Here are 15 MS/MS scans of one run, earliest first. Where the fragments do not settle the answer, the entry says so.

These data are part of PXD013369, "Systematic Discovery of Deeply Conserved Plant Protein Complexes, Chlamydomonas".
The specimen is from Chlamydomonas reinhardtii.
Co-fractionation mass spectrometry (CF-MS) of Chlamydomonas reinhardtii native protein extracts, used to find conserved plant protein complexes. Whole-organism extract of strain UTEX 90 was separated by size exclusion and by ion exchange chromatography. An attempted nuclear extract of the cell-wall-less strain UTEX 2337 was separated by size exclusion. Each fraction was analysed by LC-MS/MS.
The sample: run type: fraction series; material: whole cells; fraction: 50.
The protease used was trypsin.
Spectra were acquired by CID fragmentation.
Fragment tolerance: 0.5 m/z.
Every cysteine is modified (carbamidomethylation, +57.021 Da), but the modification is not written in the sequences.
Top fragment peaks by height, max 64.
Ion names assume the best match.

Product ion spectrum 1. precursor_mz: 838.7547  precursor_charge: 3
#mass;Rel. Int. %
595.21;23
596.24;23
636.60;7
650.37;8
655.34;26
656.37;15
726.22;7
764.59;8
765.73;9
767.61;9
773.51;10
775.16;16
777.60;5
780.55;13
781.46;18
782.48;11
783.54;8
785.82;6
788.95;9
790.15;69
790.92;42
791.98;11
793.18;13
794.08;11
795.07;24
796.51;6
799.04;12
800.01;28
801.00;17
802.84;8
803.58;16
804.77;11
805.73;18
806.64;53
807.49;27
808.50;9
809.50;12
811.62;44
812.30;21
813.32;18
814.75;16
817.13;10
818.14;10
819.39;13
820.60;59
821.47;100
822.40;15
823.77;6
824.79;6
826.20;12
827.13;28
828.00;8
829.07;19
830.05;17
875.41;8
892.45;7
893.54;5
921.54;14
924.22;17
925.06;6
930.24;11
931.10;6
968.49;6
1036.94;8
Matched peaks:
655.34 → y7
968.49 → y11
811.62 → y18 2+
924.22 → y21 2+ +PGA
821.47 → b10
892.45 → b11 +A
773.51 → b18 2+
930.24 → b22 2+
650.37 → b8-NH3
875.41 → y20 2+ or b11-NH3
822.40 → b10 isotope
Sequence: QAGGKPGAPGAPGAGDQQQGGAPPAVGSK picked at isotope +1 [leaning]
Neutral mass: 2513.242 Da (M+1 peak)

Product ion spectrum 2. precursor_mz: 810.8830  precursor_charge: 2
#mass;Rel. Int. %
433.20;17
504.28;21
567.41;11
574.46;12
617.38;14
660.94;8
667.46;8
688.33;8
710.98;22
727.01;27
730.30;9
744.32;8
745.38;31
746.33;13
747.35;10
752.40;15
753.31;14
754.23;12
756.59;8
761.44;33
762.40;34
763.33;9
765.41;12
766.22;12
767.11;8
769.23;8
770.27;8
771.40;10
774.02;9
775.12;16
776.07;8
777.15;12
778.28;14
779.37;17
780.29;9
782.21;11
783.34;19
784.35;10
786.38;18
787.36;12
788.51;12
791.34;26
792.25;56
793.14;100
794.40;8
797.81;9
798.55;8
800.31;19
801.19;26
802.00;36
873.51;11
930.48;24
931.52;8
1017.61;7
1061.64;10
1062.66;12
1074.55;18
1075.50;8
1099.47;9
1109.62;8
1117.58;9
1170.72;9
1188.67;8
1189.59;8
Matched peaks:
433.20 → y5
504.28 → y6 +A
617.38 → y7 +L
688.33 → y8 +A
745.38 → y9 +G
873.51 → y11 +GA
930.48 → y12 +G
1017.61 → y13 +S
1074.55 → y14 +G
667.46 → y17 2+ +SGN[Deamidated]
710.98 → y18 2+ +S
1117.58 → b14
1188.67 → b15 +A
798.55 → y10-H2O
730.30 → b9-H2O
1099.47 → b14-H2O
802.00 → p-H2O 2+
746.33 → y9 isotope
931.52 → y12 isotope
1075.50 → y14 isotope
Sequence: LSSSGN[Deamidated]GSGGAGALAGSGGR [confident]
Formula: C62H105N23O28; Theoretical neutral mass: 1619.7499 Da; Share of listed intensity explained: 29%; Backbone bonds with an ion: 11 of 19; Neutral mass: 1619.751 Da

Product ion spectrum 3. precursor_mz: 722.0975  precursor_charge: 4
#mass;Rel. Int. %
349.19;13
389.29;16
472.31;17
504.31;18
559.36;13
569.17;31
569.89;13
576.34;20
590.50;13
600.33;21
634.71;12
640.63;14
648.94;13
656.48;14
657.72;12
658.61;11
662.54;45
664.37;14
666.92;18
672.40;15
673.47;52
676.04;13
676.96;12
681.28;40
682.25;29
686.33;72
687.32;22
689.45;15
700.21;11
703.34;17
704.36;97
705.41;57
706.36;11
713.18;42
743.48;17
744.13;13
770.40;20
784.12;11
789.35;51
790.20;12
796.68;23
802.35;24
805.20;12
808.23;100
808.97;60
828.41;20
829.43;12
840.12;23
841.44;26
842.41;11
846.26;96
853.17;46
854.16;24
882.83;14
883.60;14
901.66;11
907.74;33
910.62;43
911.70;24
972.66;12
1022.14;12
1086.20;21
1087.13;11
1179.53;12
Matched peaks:
472.31 → y3 +HCR
600.33 → y4 +Q
770.40 → y6 +GL
841.44 → y7 +A
853.17 → y14 2+
569.17 → y14 3+
910.62 → y15 2+ +D
686.33 → y17 3+ +HV
743.48 → y19 3+ +GD
789.35 → y20 3+ +H
808.23 → y21 3+ +G
907.74 → y24 3+ +GQL
349.19 → b3 +YGQ
828.41 → b8
1179.53 → b11 +HVD
590.50 → b11 2+
972.66 → b17 2+
1022.14 → b18 2+ +V
713.18 → y5 or b7
1086.20 → y18 2+ or b20 2+
829.43 → b8 isotope
842.41 → y7 isotope
Sequence: YGQLGHGDHVDHTRPCLVAGLQHCR picked at isotope +2 [confident]
Formula: C121H187N43O36S2; Theoretical neutral mass: 2882.3565 Da; Share of listed intensity explained: 39%; Backbone bonds with an ion: 13 of 24; Neutral mass: 2884.361 Da (M+2 peak)

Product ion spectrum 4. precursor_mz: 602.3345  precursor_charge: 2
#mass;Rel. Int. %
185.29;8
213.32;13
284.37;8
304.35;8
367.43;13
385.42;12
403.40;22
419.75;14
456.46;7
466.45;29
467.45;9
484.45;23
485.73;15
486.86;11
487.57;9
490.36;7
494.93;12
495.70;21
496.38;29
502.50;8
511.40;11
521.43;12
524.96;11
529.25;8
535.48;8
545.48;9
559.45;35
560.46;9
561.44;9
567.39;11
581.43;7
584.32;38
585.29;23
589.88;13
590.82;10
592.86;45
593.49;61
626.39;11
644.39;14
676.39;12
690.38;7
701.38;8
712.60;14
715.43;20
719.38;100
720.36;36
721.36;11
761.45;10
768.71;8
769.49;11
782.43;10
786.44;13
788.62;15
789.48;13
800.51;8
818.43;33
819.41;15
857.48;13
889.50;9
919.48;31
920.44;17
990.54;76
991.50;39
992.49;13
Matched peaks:
304.35 → y2 +ER
403.40 → y3 +V
559.45 → y5 +GV
719.38 → y6 +C
818.43 → y7 +V
919.48 → y8 +T
990.54 → y9 +A
545.48 → y10 2+ +V
213.32 → b2 +LV
284.37 → b3 +A
385.42 → b4 +T
484.45 → b5 +V
644.39 → b6 +C
800.51 → b8 +GV
626.39 → b6-H2O
782.43 → b8-H2O
185.29 → a2
456.46 → a5
592.86 → p-H2O 2+
560.46 → y5 isotope
720.36 → y6 isotope
819.41 → y7 isotope
920.44 → y8 isotope
991.50 → y9 isotope
Sequence: LVATVCGVVER picked at isotope +1 [confident]
Formula: C51H91N15O16S; Theoretical neutral mass: 1201.6489 Da; Share of listed intensity explained: 51%; Backbone bonds with an ion: 8 of 10; Neutral mass: 1202.654 Da (M+1 peak)

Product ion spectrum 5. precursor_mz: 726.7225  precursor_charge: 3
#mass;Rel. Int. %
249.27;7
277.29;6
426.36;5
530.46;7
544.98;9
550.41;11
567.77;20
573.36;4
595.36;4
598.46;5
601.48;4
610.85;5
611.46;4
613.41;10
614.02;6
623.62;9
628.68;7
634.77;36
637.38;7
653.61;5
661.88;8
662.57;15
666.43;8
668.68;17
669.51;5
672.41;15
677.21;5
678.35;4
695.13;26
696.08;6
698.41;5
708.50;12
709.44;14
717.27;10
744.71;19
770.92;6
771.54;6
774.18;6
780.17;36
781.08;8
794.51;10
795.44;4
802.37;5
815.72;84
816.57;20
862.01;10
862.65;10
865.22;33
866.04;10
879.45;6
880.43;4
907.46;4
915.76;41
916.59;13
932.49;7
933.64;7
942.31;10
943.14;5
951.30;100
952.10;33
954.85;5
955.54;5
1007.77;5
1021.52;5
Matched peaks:
932.49 → y8
544.98 → y9 2+ +R
613.41 → y10 2+ +H
695.13 → y11 2+ +Y
744.71 → y12 2+ +V
780.17 → y13 2+ +A
815.72 → y14 2+ +A
865.22 → y15 2+ +V
915.76 → y16 2+ +T
951.30 → y17 2+ +A
634.77 → y17 3+
1007.77 → y18 2+ +L
277.29 → b2 +YL
623.62 → b11 2+
668.68 → b18 3+
249.27 → a2
Sequence: YLATVAAVYHRPPETFVSR picked at isotope +1 [confident]
Formula: C101H153N27O27; Theoretical neutral mass: 2176.1429 Da; Share of listed intensity explained: 53%; Backbone bonds with an ion: 12 of 18; Neutral mass: 2177.146 Da (M+1 peak)

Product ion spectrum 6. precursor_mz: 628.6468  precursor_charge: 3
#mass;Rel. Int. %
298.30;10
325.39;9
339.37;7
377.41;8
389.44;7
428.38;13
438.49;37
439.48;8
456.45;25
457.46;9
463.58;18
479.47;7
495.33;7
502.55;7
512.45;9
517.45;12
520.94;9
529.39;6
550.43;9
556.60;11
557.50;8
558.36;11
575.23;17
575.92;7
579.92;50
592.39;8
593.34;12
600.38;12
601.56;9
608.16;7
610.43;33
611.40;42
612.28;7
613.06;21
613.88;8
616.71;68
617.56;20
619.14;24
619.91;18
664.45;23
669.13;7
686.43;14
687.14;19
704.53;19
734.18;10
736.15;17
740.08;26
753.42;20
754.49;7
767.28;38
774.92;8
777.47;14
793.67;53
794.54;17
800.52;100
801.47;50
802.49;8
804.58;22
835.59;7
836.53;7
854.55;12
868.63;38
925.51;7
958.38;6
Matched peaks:
389.44 → y3 +ITR
753.42 → y6 +HNL
377.41 → y6 2+
854.55 → y7 +T
925.51 → y8 +A
463.58 → y8 2+
520.94 → y9 2+ +D
613.06 → y11 2+ +LA
686.43 → y12 2+ +F
736.15 → y13 2+ +V
793.67 → y14 2+ +D
529.39 → y14 3+
575.23 → y15 3+ +H
958.38 → b8
804.58 → b14 2+
556.60 → y10 2+ or b10-H2O 2+
754.49 → y6 isotope
Sequence: CHDVFLADATHNLITR picked at isotope +1 [confident]
Formula: C81H127N25O25S; Theoretical neutral mass: 1881.9156 Da; Share of listed intensity explained: 22%; Backbone bonds with an ion: 11 of 15; Neutral mass: 1882.919 Da (M+1 peak)

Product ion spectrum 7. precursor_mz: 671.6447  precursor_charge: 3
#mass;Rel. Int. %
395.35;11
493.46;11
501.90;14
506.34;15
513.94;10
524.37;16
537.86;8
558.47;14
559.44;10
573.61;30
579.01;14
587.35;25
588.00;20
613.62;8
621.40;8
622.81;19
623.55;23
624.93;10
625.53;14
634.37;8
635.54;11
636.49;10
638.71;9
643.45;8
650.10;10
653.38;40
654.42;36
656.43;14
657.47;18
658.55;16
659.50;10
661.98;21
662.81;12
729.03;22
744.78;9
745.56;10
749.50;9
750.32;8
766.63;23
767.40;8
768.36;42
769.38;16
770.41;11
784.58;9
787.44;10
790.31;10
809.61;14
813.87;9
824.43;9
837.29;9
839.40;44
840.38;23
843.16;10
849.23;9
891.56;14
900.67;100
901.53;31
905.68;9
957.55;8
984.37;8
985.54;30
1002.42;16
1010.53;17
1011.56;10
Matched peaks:
395.35 → y3 +YGR
653.38 → y5 +EE
768.36 → y6 +D
839.40 → y7 +A
1002.42 → y8 +Y
501.90 → y8 2+
843.16 → y14 2+
900.67 → y15 2+ +D
824.43 → b8
1010.53 → b9 +W
587.35 → b10 2+ +Y
622.81 → b11 2+ +A
744.78 → b13 2+ +DE
809.61 → b14 2+ +E
984.37 → y8-H2O
524.37 → y4 or b5-NH3
769.38 → y6 isotope
840.38 → y7 isotope
1011.56 → b9 isotope
Sequence: VLDGRPDAWYADEEYGR picked at isotope +1 [confident]
Formula: C89H126N24O30; Theoretical neutral mass: 2010.9072 Da; Share of listed intensity explained: 42%; Backbone bonds with an ion: 9 of 16; Neutral mass: 2011.912 Da (M+1 peak)

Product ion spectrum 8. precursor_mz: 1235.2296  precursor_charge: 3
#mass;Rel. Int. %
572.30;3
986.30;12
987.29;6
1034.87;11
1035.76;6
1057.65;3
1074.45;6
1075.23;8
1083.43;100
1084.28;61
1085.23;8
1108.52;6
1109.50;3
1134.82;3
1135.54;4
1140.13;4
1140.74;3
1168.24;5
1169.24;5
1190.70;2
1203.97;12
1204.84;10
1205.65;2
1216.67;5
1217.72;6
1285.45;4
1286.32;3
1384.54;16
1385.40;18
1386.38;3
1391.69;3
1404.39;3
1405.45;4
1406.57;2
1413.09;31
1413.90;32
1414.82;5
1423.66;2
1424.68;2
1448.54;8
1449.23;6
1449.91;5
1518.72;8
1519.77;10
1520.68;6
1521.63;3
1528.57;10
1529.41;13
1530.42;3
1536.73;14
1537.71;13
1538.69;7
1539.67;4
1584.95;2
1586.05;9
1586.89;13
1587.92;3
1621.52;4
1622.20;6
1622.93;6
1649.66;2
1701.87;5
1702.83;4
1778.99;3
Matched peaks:
1649.66 → y15
986.30 → y18 2+ +PPK
1034.87 → y19 2+ +P
1083.43 → y20 2+ +P
1140.13 → y21 2+ +L
1384.54 → y26 2+
1413.09 → y27 2+ +G
1448.54 → y28 2+ +A
1528.57 → y29 2+ +C
1586.05 → y30 2+ +D
1701.87 → y32 2+ +CA
1423.66 → b14
1536.73 → b15 +L
1584.95 → b31 2+
1519.77 → y29-H2O 2+
1518.72 → b15-H2O
1203.97 → y23 2+ or b23 2+
1424.68 → b14 isotope
1537.71 → b15 isotope
Sequence: ISVCADCAGPTYGALPPPPKPCPADCSGN[Deamidated]GVCNLK picked at isotope +2 [leaning]; or ISVCADCAGPTYGALPPPPKPCPADCSGNGVCN[Deamidated]LK picked at isotope +2 [doubtful]
Neutral mass: 3702.667 Da (M+2 peak)

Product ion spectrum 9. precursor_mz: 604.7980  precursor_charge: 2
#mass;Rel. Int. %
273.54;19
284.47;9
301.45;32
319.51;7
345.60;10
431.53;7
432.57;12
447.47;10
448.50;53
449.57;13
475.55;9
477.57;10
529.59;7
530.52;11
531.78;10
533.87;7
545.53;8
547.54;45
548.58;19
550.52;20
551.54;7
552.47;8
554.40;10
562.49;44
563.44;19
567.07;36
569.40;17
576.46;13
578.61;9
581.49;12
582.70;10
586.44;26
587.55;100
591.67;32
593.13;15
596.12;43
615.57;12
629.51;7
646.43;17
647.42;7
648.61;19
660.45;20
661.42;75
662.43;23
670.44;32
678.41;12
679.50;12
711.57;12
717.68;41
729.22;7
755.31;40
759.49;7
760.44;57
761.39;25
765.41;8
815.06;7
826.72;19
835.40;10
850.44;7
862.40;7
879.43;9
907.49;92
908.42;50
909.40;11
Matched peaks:
319.51 → y3 +SGR
447.47 → y4 +Q
562.49 → y5 +D
661.42 → y6 +V
760.44 → y7 +V
907.49 → y8 +F
301.45 → b2 +NW
448.50 → b3 +F
646.43 → b5 +VV
431.53 → b3-NH3
529.59 → b4-H2O
530.52 → b4-NH3
629.51 → b5-NH3
547.54 → b4 or y9 2+
449.57 → b3 isotope
563.44 → y5 isotope
647.42 → b5 isotope
662.43 → y6 isotope
908.42 → y8 isotope
Sequence: NWFVVDQSGR picked at isotope +1 [confident]
Formula: C54H78N16O16; Theoretical neutral mass: 1206.5782 Da; Share of listed intensity explained: 42%; Backbone bonds with an ion: 6 of 9; Neutral mass: 1207.581 Da (M+1 peak)

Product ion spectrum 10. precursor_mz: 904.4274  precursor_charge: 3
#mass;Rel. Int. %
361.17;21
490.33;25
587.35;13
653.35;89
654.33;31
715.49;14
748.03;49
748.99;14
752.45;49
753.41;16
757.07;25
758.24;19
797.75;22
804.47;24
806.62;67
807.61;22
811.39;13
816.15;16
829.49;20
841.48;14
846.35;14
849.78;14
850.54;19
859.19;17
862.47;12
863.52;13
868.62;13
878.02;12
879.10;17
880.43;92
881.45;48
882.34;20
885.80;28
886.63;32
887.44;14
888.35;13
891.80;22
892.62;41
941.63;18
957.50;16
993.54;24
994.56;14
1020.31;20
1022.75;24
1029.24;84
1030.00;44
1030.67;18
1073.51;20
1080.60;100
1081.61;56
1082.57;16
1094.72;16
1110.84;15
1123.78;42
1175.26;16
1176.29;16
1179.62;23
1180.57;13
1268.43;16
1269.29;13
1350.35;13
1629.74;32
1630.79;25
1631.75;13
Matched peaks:
361.17 → y3 +GER
490.33 → y4 +E
653.35 → y5 +Y
752.45 → y6 +V
880.43 → y7 +Q
993.54 → y8 +I
1080.60 → y9 +S
1179.62 → y10 +V
1022.75 → y17 2+
1073.51 → y18 2+ +T
1123.78 → y19 2+ +T
829.49 → b7
957.50 → b8 +Q
715.49 → b12 2+
1629.74 → b14 +TV
859.19 → b15 2+ +S
1029.24 → b18 2+ +IQV
1110.84 → b19 2+ +Y
1175.26 → b20 2+ +E
1268.43 → b22 2+ +GE
862.47 → y7-H2O
863.52 → y7-NH3
811.39 → b7-H2O
757.07 → b13-H2O 2+
806.62 → b14-H2O 2+
654.33 → y5 isotope
753.41 → y6 isotope
881.45 → y7 isotope
994.56 → y8 isotope
1081.61 → y9 isotope
1180.57 → y10 isotope
1630.79 → b14 isotope
Sequence: SQTFTTYQDQQTTVSIQVYEGER picked at isotope +2 [leaning]; or SQTFTTYQDQ[Deamidated]QTTVSIQVYEGER picked at isotope +1 [doubtful]; or SQTFTTYQDQQ[Deamidated]TTVSIQVYEGER picked at isotope +1 [doubtful]
The 1 Da shift has two readings: isotope or deamidation.
Neutral mass: 2710.260 Da (M+2 peak)

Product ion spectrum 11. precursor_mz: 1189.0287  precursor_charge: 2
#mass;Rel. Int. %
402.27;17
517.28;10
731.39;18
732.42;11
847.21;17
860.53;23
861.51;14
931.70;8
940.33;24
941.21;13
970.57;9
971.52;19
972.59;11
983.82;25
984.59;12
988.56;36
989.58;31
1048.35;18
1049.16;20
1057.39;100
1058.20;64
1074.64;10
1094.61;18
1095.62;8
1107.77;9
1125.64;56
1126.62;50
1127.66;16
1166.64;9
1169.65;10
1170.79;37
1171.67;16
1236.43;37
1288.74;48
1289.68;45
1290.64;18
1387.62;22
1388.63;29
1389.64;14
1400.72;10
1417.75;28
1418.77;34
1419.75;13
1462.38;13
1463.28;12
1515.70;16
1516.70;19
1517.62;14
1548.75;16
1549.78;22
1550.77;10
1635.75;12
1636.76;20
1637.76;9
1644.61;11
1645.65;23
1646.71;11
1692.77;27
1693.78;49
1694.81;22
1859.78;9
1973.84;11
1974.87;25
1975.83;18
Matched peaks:
402.27 → y3 +NLR
517.28 → y4 +D
731.39 → y6 +TL
860.53 → y7 +E
988.56 → y8 +Q
1125.64 → y9 +H
1288.74 → y10 +Y
1417.75 → y11 +E
1548.75 → y12 +M
1635.75 → y13 +S
1692.77 → y14 +G
847.21 → y14 2+
1057.39 → y17 2+ +FSW
1387.62 → b11
1515.70 → b12 +Q
1644.61 → b13 +E
1973.84 → b16 +TLD
970.57 → y8-H2O
971.52 → y8-NH3
1400.72 → y11-NH3
940.33 → y15 2+ or b8-H2O
732.42 → y6 isotope
861.51 → y7 isotope
972.59 → y8-NH3 isotope
1126.62 → y9 isotope
1289.68 → y10 isotope
1516.70 → b12 isotope
Sequence: FDFSWGSMEYHQETLDNLR picked at isotope +2 [confident]
Formula: C106H147N27O34S; Theoretical neutral mass: 2374.0324 Da; Share of listed intensity explained: 48%; Backbone bonds with an ion: 12 of 18; Neutral mass: 2376.043 Da (M+2 peak)

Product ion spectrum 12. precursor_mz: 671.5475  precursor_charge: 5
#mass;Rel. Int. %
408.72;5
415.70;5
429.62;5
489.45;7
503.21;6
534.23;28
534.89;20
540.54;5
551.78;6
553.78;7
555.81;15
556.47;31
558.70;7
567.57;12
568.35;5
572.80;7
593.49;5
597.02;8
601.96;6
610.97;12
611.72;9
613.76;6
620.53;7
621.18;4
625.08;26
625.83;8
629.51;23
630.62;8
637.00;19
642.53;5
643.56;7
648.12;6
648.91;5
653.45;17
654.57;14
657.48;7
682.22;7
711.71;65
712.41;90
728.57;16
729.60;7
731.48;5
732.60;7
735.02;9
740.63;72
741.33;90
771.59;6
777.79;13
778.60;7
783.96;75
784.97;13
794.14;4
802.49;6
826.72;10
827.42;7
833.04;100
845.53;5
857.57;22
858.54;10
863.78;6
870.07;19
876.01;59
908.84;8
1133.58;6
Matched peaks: -
Sequence: unassigned
Neutral mass: 3352.701 Da

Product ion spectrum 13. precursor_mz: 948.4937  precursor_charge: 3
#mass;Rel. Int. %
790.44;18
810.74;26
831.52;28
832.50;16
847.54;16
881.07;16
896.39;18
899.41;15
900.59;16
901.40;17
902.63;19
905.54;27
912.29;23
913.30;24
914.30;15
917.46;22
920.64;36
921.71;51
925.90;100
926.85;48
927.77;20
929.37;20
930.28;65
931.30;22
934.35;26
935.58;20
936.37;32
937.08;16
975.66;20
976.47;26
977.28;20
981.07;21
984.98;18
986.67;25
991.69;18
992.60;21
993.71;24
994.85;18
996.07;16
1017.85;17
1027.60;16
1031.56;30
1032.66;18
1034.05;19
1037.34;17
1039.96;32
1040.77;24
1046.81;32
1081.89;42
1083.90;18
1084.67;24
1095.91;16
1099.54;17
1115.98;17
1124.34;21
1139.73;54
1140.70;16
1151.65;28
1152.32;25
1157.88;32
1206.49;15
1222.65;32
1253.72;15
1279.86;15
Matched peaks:
790.44 → y8
905.54 → y9 +D
925.90 → y18 2+
1157.88 → y22 2+
992.60 → b9
Sequence: DGLLEFSETPPRVPIADVDYPAVAAAK picked at isotope +2 [tentative]
Neutral mass: 2842.459 Da (M+2 peak)

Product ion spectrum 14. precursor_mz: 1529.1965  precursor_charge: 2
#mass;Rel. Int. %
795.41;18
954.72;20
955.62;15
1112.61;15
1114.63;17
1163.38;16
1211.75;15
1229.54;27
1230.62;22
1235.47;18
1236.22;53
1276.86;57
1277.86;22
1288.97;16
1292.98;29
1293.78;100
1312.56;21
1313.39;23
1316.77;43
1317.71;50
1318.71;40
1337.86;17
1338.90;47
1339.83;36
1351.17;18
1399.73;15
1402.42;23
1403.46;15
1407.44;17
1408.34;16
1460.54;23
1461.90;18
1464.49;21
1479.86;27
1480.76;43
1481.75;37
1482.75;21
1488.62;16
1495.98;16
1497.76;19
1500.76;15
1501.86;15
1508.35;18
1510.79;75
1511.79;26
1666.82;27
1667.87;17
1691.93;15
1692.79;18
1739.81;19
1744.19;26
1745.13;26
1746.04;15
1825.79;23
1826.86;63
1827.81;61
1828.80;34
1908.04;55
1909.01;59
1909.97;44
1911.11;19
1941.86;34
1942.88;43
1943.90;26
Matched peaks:
1112.61 → y9
1316.77 → y11 +GF
1479.86 → y12 +Y
1825.79 → y14 +CW
1235.47 → y20 2+
1292.98 → y21 2+ +D
1114.63 → b10
1229.54 → b11 +D
795.41 → b7-H2O
1211.75 → b11-H2O
1230.62 → b11 isotope
Sequence: EIIDDKVTAEDCWYGFEQEYTMLAK picked at isotope +3 [tentative]; or EIIDDKVTAEDCWYGFEQ[Deamidated]EYTMLAK picked at isotope +2 [doubtful]
The 1 Da shift has two readings: isotope or deamidation.
Neutral mass: 3056.378 Da (M+3 peak)

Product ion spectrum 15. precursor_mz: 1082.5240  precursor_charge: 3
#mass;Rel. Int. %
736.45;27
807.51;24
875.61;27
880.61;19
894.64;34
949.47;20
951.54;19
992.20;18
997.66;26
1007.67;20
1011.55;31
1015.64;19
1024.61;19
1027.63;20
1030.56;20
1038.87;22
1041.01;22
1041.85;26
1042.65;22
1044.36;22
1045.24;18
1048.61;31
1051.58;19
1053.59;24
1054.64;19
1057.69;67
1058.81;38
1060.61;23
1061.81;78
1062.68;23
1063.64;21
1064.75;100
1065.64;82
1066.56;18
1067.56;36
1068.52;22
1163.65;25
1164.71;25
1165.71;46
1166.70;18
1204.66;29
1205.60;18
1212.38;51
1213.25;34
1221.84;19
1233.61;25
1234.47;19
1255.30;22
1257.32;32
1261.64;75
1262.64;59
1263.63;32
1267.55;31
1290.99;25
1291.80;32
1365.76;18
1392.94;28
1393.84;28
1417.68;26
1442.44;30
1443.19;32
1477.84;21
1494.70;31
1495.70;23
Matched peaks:
736.45 → y6
807.51 → y7 +A
894.64 → y8 +S
1057.69 → y9 +Y
1204.66 → y10 +F
1261.64 → y11 +G
1417.68 → y13 +GV
875.61 → y16 2+ +GQF
997.66 → y18 2+ +MI
1041.01 → y19 2+ +S
1212.38 → y23 2+
949.47 → b10
1064.75 → b11 +D
1163.65 → b12 +V
1494.70 → b15 +SMI
992.20 → b20 2+
1392.94 → b27 2+
1442.44 → b28 2+ +V
1477.84 → b29 2+ +A
1011.55 → b21-H2O 2+
1058.81 → y9 isotope
1065.64 → b11 isotope
1205.60 → y10 isotope
1262.64 → y11 isotope
1495.70 → b15 isotope
Sequence: AFMEALSAGADVSMIGQFGVGFYSAYLVADR picked at isotope +2 [fairly confident]
Formula: C147H219N35O44S2; Theoretical neutral mass: 3242.5417 Da; Share of listed intensity explained: 48%; Backbone bonds with an ion: 16 of 30; Neutral mass: 3244.550 Da (M+2 peak)